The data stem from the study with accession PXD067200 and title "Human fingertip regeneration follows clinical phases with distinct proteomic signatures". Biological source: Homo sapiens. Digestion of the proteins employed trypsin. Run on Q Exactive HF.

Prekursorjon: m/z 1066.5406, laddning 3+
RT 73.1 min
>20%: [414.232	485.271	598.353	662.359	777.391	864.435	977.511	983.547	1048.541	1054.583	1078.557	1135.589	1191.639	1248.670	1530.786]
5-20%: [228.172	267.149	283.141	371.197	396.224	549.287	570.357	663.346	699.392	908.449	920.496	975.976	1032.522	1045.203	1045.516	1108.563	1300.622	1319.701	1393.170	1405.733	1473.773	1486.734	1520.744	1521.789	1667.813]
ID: KVADALTNAVAHVDDM[Oxidation]PNALSALSDLH[Carbamidomethyl]AHK
Assignment confidence: long shot
Also possible: KVADALTNAVAHVDDM[Oxidation]PNALSALSDLHAH[Carbamidomethyl]K, long shot
Annotation, taking the likeliest candidate:
b2	228.172
y2-NH3	267.149
int. PNA	283.141
b4-H2O	396.224
b4	414.232
b5	485.271
y4	549.287
a6	570.357
b6	598.353
y5	662.359
b7	699.392
y6	777.391
y7	864.435
y8	977.511
b10	983.547
precursor-CH4SO+++	1045.203
y9	1048.541
b11	1054.583
y10	1135.589
b12	1191.639
y11	1248.670
y24++	1300.622
y12	1319.701
b14	1405.733
b15	1520.744
y14	1530.786
b16	1667.813